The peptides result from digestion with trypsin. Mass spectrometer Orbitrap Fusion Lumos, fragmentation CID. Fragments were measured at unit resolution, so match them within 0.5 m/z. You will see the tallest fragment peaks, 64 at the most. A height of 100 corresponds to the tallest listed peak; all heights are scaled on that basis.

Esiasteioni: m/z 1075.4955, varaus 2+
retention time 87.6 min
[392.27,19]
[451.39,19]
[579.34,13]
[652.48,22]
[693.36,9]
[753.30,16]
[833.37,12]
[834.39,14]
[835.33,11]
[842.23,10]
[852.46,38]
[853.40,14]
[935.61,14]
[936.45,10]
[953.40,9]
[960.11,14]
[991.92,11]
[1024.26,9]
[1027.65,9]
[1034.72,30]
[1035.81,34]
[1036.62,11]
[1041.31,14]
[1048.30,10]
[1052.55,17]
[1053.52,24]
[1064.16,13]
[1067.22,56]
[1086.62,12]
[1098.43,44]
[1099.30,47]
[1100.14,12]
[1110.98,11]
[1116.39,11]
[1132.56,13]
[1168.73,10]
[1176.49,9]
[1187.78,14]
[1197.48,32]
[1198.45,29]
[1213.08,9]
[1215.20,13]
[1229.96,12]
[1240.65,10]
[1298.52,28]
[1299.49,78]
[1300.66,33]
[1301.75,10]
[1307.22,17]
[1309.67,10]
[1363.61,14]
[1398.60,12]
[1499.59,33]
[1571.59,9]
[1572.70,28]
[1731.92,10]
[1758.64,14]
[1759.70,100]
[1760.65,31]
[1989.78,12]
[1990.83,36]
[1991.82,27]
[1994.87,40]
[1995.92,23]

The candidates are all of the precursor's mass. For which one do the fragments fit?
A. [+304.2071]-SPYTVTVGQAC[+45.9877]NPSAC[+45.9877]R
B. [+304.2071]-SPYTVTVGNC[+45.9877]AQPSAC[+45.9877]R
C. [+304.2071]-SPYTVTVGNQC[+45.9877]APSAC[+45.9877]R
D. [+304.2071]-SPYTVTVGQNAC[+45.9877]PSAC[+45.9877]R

Chosen: A ([+304.2071]-SPYTVTVGQAC[+45.9877]NPSAC[+45.9877]R).

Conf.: very strong, 99%
Fragment assignments: b1 392.27, y5 579.34, b3 652.48, y6 693.36, b4 753.30, b5-H2O 834.39, y7 842.23, b5 852.46, b5 isotope 853.40, b6-H2O 935.61, b6-H2O isotope 936.45, b6 953.40, b7-H2O 1034.72, y9 1041.31, b7 1052.55, y10 1098.43, y11 1197.48, y11 isotope 1198.45, y12 1298.52, y16 1758.64